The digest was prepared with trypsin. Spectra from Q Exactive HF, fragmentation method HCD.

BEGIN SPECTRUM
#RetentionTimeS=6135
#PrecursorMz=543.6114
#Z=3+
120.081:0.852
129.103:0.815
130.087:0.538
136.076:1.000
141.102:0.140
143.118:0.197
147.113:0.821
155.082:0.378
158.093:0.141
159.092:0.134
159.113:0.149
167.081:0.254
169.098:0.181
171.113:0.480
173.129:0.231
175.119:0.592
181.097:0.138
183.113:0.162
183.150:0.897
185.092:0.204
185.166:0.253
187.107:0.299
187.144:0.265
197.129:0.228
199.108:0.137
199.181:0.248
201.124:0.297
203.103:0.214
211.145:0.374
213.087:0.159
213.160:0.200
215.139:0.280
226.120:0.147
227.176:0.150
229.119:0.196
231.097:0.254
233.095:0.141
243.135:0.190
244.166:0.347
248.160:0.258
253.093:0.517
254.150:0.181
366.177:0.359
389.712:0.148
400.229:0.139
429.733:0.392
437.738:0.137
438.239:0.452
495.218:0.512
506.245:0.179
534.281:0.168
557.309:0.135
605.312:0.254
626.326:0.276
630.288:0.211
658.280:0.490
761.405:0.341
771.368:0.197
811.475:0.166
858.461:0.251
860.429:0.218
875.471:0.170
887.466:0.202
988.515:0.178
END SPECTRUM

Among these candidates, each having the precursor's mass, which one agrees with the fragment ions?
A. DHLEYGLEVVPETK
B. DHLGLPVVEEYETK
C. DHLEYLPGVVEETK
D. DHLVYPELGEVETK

Candidate C. b and y ions that find a matching peak: 6 for A, 4 for B, 12 for C and 5 for D.

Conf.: 0.99
Peak identities: y1 = 147.113, y2 = 248.160, y4 = 506.245, y5 = 605.312, y7 = 761.405, y8 = 858.461, y8(2+) = 429.733, b2 = 253.093, b3 = 366.177, b4 = 495.218, b5 = 658.280, b6 = 771.368, y1-H2O = 129.103, y1-NH3 = 130.087, a5 = 630.288, internal PGV = 254.150, immonium Y = 136.076